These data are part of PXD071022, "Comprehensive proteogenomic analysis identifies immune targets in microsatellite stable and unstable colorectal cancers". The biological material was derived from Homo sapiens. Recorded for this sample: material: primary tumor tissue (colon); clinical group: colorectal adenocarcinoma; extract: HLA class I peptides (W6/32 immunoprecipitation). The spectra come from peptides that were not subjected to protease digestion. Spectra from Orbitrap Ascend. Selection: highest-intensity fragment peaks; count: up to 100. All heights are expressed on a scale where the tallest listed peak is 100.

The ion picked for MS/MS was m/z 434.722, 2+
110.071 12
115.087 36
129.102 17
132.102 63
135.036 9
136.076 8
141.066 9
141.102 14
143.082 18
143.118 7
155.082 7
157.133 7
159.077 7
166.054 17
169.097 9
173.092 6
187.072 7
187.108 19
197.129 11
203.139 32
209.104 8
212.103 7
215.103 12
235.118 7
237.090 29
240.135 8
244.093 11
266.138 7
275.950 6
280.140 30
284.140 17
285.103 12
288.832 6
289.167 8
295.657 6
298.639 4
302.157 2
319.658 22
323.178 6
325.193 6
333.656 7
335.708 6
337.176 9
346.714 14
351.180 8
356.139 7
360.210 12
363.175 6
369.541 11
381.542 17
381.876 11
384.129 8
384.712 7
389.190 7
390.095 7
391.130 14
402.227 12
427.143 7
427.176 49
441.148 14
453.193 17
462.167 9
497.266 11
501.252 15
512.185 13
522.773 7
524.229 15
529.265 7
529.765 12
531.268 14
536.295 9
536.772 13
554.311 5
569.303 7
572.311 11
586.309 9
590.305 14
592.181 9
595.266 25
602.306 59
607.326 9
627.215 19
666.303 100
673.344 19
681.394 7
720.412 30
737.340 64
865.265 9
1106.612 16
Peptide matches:
1. AAHM[Oxidation]PAAAL (very high, 99%)
Modifications: oxidation on M4
Share of listed intensity explained: 44%
Cleavages seen: 7 of 8
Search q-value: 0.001
Protein's organism: Homo sapiens
Measured neutral mass: 867.429 Da
Peak labels: 110.07 -> Imm-H, 115.09 -> a(2), 132.10 -> y(1), 143.08 -> b(2), 203.14 -> y(2), 240.14 -> int PAA, 280.14 -> b(3), 333.66 -> b(7)(2+), 356.14 -> int AHM[Oxidation], 363.18 -> b(4)-64, 427.18 -> b(4), 453.19 -> int AHM[Oxidation]P, 524.23 -> b(5), 531.27 -> b(6)-64, 595.27 -> b(6), 602.31 -> b(7)-64, 666.30 -> b(7), 673.34 -> b(8)-64, 737.34 -> b(8)